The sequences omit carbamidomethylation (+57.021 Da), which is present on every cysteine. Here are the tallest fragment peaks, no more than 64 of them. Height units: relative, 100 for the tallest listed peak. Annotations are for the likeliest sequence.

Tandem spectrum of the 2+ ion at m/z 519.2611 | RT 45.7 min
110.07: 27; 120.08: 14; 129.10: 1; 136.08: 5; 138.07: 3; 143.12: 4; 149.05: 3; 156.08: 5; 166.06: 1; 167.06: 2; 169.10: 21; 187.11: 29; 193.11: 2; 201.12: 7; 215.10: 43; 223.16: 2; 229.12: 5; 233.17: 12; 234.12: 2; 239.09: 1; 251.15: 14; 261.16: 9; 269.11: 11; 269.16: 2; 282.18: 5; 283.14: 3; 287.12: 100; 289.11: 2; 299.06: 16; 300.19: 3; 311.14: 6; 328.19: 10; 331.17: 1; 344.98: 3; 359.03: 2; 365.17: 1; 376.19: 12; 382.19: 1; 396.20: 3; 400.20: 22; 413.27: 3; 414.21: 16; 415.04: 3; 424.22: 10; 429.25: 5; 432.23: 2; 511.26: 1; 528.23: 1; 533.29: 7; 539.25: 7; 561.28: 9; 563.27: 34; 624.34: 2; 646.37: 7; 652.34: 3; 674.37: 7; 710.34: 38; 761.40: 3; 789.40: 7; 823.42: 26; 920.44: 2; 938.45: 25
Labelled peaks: [(287.12, "y2 +HM"), (400.20, "y3 +L"), (563.27, "y4 +Y"), (710.34, "y5 +F"), (823.42, "y6 +L"), (938.45, "y7 +D"), (215.10, "b2 +VD"), (328.19, "b3 +L"), (269.11, "y2-H2O"), (382.19, "y3-H2O"), (920.44, "y7-H2O"), (187.11, "a2"), (300.19, "a3"), (201.12, "int(DL-CO)"), (223.16, "int(LH-CO)"), (229.12, "int(DL)"), (233.17, "int(LF-CO)"), (251.15, "int(LH)"), (261.16, "int(LF)"), (283.14, "int(FY-CO)"), (311.14, "int(FY)"), (376.19, "int(DLF)"), (414.21, "int(YLH)"), (424.22, "int(LFY)"), (539.25, "int(DLFY)"), (561.28, "int(FYLH)"), (110.07, "imm(H)"), (120.08, "imm(F)"), (136.08, "imm(Y)")]
Plausible peptides:
- VDLFYLHM	99%
Theoretical neutral mass: 1036.5052 Da
Mass error: +2.4 ppm
From protein: Aldo-keto reductase family 7 member A3 (AKR7A3, O95154)
Organism: Homo sapiens
Measured neutral mass: 1036.508 Da
Stretches of unproven order: H7-M8

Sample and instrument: Sample from Homo sapiens. Peptide fragmentation: HCD.